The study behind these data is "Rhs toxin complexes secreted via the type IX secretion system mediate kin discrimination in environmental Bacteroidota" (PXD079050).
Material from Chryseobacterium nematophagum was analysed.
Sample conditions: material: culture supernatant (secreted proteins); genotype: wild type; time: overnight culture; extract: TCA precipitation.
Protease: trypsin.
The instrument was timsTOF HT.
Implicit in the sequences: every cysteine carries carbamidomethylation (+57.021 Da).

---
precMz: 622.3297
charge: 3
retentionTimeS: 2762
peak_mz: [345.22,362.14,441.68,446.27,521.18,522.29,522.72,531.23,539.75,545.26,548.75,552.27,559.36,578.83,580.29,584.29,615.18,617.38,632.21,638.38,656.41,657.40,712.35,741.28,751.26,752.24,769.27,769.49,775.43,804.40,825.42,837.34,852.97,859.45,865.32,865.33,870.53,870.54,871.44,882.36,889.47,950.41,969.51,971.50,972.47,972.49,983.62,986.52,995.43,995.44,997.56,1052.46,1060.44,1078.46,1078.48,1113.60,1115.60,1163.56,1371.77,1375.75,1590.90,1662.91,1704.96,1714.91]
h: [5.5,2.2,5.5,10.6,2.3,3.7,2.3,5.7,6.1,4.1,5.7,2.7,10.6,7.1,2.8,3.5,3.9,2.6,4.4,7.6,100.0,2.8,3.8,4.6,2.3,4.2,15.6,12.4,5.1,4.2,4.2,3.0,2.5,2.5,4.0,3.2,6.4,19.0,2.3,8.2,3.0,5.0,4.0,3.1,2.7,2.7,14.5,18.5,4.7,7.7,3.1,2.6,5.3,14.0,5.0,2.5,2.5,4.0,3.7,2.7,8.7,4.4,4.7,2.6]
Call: CNDNQHILTLPLTGLR [99%]
Modified residues: only the fixed ones; Elemental formula: C79H133N25O25S; Calculated mass: 1863.9625 Da; Intensity explained: 60%; Bond coverage: 11 of 15; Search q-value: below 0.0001; Organism: Chryseobacterium nematophagum; Neutral mass: 1863.967 Da; Stretches of unproven order: D3-Q5, G14-R16
What each peak is: y3 (345.22), y4 (446.27), y5 (559.36), y6 (656.41), y7 (769.49), y8 (870.54), y9 (983.62), y11++ (617.38), y14 (1590.90), y15 (1704.96), y15++ (852.97), b5 (632.21), b6 (769.27), b7 (882.36), b7++ (441.68), b8 (995.43), b9++ (548.75), b5-NH3 (615.18), b6-H2O (751.26), b6-NH3 (752.24), b7-NH3 (865.33), b9-H2O (1078.48), b9-H2O++ (539.75), a6 (741.28)